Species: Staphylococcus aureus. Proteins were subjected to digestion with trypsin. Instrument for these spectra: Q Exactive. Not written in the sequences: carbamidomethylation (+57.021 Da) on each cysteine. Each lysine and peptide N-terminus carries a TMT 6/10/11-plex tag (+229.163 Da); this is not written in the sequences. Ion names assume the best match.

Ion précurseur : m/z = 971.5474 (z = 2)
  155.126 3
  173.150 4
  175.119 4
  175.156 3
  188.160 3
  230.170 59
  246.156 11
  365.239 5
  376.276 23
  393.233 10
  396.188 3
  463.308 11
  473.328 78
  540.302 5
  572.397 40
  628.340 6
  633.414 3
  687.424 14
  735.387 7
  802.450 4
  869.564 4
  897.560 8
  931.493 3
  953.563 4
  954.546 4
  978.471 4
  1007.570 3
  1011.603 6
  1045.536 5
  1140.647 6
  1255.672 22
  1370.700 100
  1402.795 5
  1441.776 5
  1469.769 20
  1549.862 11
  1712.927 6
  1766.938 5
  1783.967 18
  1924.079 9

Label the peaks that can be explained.
* 376.276 = y1 +K
* 473.328 = y2 +P
* 572.397 = y3 +V
* 687.424 = y4 +D
* 802.450 = y5 +D
* 931.493 = y6 +E
* 1045.536 = y7 +N
* 1402.795 = y8 +K
* 1549.862 = y9 +F
* 393.233 = b1 +Y
* 540.302 = b2 +F
* 897.560 = b3 +K
* 1011.603 = b4 +N
* 1140.647 = b5 +E
* 1255.672 = b6 +D
* 628.340 = b6 2+
* 1370.700 = b7 +D
* 1469.769 = b8 +V
* 735.387 = b8 2+
* 365.239 = a1
* 869.564 = a3
* 1441.776 = a8
* 230.170 = tag ion

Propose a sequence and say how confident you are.
YFKNEDDVPK
Confidence: secure

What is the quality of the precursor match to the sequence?
Calculated m/z: 971.5481; error: -0.7 ppm.

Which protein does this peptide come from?
Glucosamine-6-phosphate deaminase (nagB, P65512), residues 169 to 178.